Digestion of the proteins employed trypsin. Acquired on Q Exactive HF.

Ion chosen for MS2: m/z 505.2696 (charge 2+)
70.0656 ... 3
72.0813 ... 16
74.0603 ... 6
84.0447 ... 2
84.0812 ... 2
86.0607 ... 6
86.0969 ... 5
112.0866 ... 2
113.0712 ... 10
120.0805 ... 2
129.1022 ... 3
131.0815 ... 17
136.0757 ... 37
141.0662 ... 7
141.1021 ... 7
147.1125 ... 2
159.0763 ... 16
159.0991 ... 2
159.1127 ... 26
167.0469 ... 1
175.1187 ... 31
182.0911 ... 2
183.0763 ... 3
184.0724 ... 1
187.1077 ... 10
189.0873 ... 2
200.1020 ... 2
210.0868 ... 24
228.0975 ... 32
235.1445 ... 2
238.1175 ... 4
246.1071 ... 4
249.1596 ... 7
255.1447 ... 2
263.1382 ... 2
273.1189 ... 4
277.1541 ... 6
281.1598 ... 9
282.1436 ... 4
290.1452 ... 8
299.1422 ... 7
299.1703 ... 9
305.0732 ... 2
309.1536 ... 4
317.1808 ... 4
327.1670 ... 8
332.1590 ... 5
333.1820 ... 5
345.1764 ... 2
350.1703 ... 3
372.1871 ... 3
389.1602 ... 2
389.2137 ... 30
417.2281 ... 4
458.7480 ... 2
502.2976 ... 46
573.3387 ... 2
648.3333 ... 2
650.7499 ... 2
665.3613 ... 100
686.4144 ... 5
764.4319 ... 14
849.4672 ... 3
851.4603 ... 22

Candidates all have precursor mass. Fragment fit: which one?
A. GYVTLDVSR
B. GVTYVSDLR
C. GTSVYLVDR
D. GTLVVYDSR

C
Matched fragment ions of the b and y series: 1 for A, 1 for B, 11 for C and 3 for D.

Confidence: very high, 99%
Ion assignments: immonium V 72.0813; immonium T 74.0603; immonium L/I 86.0969; immonium R-NH3 112.0866; a2+ 131.0815; immonium Y 136.0757; b2-H2O+ 141.0662; b2+ 159.0763; internal SV-CO 159.1127; y1+ 175.1187; internal SV 187.1077; internal TS 189.0873; b3-H2O+ 228.0975; internal VY-CO 235.1445; b3+ 246.1071; internal YL-CO 249.1596; internal VY 263.1382; y2-NH3+ 273.1189; internal YL 277.1541; y2+ 290.1452; a4+ 317.1808; b4-H2O+ 327.1670; internal SVY-H2O 332.1590; y5++ 333.1820; b4+ 345.1764; internal SVY 350.1703; y3-NH3+ 372.1871; y3+ 389.2137; y7-H2O++ 417.2281; y4+ 502.2976; y5-NH3+ 648.3333; y5+ 665.3613; y6+ 764.4319; y7+ 851.4603